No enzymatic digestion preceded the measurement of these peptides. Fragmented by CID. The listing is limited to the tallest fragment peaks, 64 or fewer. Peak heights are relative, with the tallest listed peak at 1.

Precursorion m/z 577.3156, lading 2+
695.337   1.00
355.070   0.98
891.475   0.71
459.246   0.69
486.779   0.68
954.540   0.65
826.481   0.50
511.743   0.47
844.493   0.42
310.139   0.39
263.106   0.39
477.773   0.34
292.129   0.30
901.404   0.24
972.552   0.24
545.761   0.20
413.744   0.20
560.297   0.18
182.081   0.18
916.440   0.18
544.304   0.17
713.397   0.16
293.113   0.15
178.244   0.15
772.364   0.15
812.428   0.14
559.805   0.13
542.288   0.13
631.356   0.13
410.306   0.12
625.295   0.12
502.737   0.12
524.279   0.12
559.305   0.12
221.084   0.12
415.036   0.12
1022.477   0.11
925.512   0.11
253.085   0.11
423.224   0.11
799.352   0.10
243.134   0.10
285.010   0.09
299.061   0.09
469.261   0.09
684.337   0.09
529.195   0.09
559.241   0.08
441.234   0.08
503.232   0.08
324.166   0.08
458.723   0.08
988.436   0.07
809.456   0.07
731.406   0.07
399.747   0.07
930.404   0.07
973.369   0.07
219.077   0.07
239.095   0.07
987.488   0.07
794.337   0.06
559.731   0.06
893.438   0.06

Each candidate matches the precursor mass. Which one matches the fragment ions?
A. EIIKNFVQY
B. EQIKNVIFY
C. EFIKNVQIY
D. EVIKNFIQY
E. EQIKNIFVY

Option D: EVIKNFIQY. b and y ion matches: 6 for A, 3 for B, 5 for C, 10 for D and 3 for E.

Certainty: 0.99
Annotated peaks: 182.081 [y1 +Y] | 310.139 [y2 +Q] | 423.224 [y3 +I] | 684.337 [y5 +NF] | 812.428 [y6 +K] | 925.512 [y7 +I] | 731.406 [b6] | 844.493 [b7 +I] | 972.552 [b8 +Q] | 486.779 [b8 2+] | 292.129 [y2-H2O] | 293.113 [y2-NH3] | 713.397 [b6-H2O] | 826.481 [b7-H2O] | 413.744 [b7-H2O 2+] | 954.540 [b8-H2O] | 477.773 [b8-H2O 2+]